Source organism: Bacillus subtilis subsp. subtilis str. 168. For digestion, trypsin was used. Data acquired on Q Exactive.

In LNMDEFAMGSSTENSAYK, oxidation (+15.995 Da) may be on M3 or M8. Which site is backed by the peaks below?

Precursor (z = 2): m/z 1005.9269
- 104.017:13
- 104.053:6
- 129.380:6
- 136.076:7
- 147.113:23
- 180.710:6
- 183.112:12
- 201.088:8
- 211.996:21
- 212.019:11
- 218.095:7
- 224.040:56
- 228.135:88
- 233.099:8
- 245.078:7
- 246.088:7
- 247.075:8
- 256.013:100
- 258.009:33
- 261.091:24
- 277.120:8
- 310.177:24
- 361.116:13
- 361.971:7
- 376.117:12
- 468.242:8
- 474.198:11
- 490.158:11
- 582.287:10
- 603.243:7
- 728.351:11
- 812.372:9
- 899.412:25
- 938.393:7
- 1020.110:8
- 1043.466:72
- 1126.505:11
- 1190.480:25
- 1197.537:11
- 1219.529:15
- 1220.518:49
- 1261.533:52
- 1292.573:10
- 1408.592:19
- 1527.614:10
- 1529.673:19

The fragment evidence, y11 at 1190.480, y12 at 1261.533 and y13 at 1408.592, agrees with M8 but not with M3. The modification is placed on M8, which gives LNMDEFAM[Oxidation]GSSTENSAYK.

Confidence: 0.99
Fragment annotation: immonium M 104.053, immonium Y 136.076, y1 147.113, internal-NM-CO 218.095, b2 228.135, internal-DE 245.078, internal-NM 246.088, internal-MD 247.075, internal-EF 277.120, y2 310.177, internal-NMD 361.116, internal-MDE 376.117, y4 468.242, b4 474.198, internal-NMDE 490.158, y5 582.287, b5 603.243, y7 812.372, y8 899.412, y10 1043.466, y11-CH4SO 1126.505, y11 1190.480, y12-CH4SO 1197.537, y12 1261.533, y13 1408.592